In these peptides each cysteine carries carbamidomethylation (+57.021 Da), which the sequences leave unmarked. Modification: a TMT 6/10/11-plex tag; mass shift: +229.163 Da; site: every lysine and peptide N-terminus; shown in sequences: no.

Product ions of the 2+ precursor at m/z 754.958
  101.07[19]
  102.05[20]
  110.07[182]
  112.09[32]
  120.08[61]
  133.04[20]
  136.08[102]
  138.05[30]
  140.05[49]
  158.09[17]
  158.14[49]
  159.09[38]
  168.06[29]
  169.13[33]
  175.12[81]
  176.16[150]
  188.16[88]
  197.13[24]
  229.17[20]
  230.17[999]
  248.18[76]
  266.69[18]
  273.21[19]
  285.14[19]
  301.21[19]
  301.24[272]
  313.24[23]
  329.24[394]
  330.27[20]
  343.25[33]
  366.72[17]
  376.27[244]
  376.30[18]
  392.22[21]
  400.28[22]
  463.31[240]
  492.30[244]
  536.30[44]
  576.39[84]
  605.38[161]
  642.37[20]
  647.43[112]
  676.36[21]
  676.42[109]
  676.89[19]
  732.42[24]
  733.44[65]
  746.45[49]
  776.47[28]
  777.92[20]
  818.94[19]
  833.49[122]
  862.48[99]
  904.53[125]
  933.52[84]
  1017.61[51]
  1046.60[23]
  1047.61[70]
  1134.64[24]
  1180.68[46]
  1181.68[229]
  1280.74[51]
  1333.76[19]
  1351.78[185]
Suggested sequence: VYLAGEAISK
Estimated confidence: confident, 99%
Alternatives: nothing close
Elemental formula: C64[13C]8H119N13[15N]2O19
Observed mass: 1507.901 Da
Peak assignments:
mz,ion
102.05,Imm-E
136.08,Imm-Y
230.17,cleaved tag
301.24,a1
329.24,b1
376.27,y1
463.31,y2
492.30,b2
576.39,y3
605.38,b3
647.43,y4
676.42,b4
733.44,b5
776.47,y5
833.49,y6
862.48,b6
904.53,y7
933.52,b7
1017.61,y8
1046.60,b8
1180.68,y9

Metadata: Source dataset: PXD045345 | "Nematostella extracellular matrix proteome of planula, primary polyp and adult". Sample from Nematostella vectensis. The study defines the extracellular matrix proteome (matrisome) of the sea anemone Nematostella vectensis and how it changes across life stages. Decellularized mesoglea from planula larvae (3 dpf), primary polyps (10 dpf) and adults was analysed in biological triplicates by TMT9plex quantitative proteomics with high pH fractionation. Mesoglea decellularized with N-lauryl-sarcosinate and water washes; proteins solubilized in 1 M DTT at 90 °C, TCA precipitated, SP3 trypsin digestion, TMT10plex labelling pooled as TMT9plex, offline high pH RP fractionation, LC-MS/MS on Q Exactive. Conditions of this sample: material: decellularized mesoglea (extracellular matrix). Cleaved with trypsin. Spectra from Q Exactive.